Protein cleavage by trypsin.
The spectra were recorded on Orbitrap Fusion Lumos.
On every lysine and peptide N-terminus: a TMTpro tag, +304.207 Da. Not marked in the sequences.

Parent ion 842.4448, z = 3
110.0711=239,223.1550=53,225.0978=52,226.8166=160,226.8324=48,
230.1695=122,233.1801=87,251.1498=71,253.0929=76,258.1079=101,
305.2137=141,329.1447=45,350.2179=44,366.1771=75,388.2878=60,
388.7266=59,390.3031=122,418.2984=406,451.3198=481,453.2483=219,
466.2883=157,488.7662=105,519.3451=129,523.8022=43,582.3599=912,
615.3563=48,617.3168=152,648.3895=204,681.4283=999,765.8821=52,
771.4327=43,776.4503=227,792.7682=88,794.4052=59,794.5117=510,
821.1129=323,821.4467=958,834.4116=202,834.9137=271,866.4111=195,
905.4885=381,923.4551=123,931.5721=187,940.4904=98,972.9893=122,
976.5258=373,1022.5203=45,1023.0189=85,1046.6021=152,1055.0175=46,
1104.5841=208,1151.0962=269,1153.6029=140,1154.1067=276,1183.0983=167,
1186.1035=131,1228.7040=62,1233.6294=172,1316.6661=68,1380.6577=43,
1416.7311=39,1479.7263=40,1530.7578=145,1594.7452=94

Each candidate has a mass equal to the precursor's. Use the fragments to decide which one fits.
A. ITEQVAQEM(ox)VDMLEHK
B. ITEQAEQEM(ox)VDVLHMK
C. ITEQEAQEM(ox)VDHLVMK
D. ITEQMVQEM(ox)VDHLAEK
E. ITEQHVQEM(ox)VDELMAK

It's C: ITEQEAQEM(ox)VDHLVMK. The b and y ion matches total 5 for A, 16 for B, 20 for C, 5 for D and 6 for E.

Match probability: 99%
Fragment matches:
- immonium H, 110.0711
- internal-HL-CO, 223.1550
- internal-DH-CO, 225.0978
- internal-HL, 251.1498
- internal-DH, 253.0929
- internal-EQ, 258.1079
- intact tag, 305.2137
- internal-QEA, 329.1447
- internal-HLV, 350.2179
- internal-DHL, 366.1771
- a1, 390.3031
- b1, 418.2984
- y1, 451.3198
- y5^2, 466.2883
- b2, 519.3451
- y6^2, 523.8022
- y2, 582.3599
- b3, 648.3895
- y3, 681.4283
- b4, 776.4503
- y4, 794.5117
- p-CH4SO^3, 821.1129
- b12^2, 866.4111
- b5, 905.4885
- y5, 931.5721
- b6, 976.5258
- y6, 1046.6021
- b7, 1104.5841
- y8-CH4SO, 1228.7040
- b8, 1233.6294
- b9-CH4SO, 1316.6661
- b9, 1380.6577
- b10, 1479.7263
- b11-CH4SO, 1530.7578
- b11, 1594.7452